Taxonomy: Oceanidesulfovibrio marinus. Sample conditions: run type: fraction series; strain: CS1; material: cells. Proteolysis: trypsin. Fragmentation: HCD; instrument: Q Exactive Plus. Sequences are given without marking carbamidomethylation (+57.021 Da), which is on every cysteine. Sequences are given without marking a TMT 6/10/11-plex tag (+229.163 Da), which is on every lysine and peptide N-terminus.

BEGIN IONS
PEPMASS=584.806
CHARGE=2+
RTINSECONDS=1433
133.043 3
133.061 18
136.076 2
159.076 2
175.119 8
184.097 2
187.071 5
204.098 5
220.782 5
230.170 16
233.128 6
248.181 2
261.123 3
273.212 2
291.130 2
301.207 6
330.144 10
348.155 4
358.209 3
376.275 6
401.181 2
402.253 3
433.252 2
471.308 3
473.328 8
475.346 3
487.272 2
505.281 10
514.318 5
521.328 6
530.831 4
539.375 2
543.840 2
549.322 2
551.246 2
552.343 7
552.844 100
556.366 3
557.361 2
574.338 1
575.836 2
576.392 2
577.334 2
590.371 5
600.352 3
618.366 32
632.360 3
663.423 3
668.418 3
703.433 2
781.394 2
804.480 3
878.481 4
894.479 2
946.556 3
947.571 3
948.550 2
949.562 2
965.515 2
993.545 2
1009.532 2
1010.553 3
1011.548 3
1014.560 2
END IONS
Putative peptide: SSTLPYSAN
Conf.: 99%
Formula: C48[13C]4H82N11[15N]O18; Share of listed intensity explained: 33%; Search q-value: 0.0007; Neutral mass: 1167.597 Da; Termini: one end was not made by the enzyme
Fragment matches: 618.366: b4, 133.061: y1, 230.170: cleaved tag, 330.144: internal PYS-18, 505.281: b3, 204.098: y2, 187.071: y2-17, 590.371: a4, 348.155: internal PYS, 878.481: b6, 600.352: b4-18, 136.076: imm(Y), 965.515: b7, 487.272: b3-18, 551.246: y5, 291.130: y3